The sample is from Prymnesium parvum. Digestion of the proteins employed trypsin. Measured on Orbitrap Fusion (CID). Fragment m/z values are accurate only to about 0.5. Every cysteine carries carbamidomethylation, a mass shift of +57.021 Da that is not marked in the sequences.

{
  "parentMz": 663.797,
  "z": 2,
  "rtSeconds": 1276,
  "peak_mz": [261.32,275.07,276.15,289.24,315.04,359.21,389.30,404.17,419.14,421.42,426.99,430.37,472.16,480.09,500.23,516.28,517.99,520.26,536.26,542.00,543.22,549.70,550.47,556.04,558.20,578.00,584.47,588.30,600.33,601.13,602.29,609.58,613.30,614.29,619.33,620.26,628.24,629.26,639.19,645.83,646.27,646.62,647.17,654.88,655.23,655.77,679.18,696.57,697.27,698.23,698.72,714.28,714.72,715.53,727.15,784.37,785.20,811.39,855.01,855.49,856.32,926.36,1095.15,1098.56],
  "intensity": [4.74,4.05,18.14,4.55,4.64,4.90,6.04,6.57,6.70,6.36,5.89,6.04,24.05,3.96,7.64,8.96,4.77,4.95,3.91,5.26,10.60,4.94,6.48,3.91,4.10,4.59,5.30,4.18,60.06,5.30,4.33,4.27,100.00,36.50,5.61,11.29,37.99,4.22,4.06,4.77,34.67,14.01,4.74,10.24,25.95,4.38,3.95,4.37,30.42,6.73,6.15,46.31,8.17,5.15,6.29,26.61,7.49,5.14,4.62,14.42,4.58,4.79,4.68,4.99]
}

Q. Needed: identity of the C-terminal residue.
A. It is glutamate (E).

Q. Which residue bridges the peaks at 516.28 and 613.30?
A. The gap amounts to 97.02; the matching residue is proline (P) at residue mass 97.05.

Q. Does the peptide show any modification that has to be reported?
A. No, nothing to report.

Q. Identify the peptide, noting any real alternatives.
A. VEGDAAGNPPRDE (prob. 0.99)

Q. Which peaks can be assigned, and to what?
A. 419.14 y3 | 472.16 b5 | 516.28 y4 | 543.22 b6 | 600.33 b7 | 613.30 y5 | 614.29 y5 M+1 | 654.88 precursor-18^2 | 697.27 b8-17 | 698.23 b8-17 M+1 | 714.28 b8 | 784.37 y7 | 785.20 y7 M+1 | 811.39 b9 | 855.49 y8 | 856.32 y8 M+1 | 926.36 y9 | 1098.56 y11

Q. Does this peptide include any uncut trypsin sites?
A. 1, after R11.